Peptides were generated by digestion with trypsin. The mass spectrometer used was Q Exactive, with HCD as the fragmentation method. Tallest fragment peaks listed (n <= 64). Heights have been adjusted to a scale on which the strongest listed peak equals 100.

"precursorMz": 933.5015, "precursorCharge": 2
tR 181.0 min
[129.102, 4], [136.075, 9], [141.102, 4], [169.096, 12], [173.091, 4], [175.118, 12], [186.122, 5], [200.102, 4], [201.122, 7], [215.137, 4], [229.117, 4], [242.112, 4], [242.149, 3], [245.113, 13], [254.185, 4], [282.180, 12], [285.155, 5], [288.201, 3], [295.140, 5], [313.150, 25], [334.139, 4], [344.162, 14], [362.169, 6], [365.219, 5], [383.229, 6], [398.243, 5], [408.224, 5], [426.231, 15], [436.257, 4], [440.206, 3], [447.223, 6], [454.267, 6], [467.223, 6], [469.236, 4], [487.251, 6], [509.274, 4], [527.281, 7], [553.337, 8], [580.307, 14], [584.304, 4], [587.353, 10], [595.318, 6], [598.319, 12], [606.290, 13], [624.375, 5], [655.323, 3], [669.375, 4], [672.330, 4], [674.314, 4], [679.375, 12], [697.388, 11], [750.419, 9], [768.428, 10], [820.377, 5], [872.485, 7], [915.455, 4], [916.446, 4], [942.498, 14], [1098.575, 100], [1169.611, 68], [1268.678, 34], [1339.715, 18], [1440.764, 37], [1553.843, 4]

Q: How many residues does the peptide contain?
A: Residues: 19.

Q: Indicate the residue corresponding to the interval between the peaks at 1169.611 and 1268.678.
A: For a gap of 99.067, the match is valine (V), with residue mass 99.068.

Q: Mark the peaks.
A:
141.10: int PA-CO
169.10: int PA
173.09: int TA
175.12: y1
201.12: int LD-CO
215.14: int IT
229.12: int LD
242.11: b3
242.15: int AVA
282.18: int PAI
285.16: a4
288.20: y2
295.14: b4-H2O
313.15: b4
383.23: int PAIT
408.22: b5-H2O
426.23: b5
454.27: int PAITA
509.27: b6-H2O
527.28: b6
553.34: int PAITAV
580.31: b7-H2O
587.35: y5
598.32: b7
679.38: b8-H2O
697.39: b8
750.42: b9-H2O
768.43: b9
872.49: y8
1098.58: y10
1169.61: y11
1268.68: y12
1339.72: y13
1440.76: y14
1553.84: y15

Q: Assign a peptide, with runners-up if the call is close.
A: GSPAITAVAPEGLDAEVLR
How sure: confident, 99%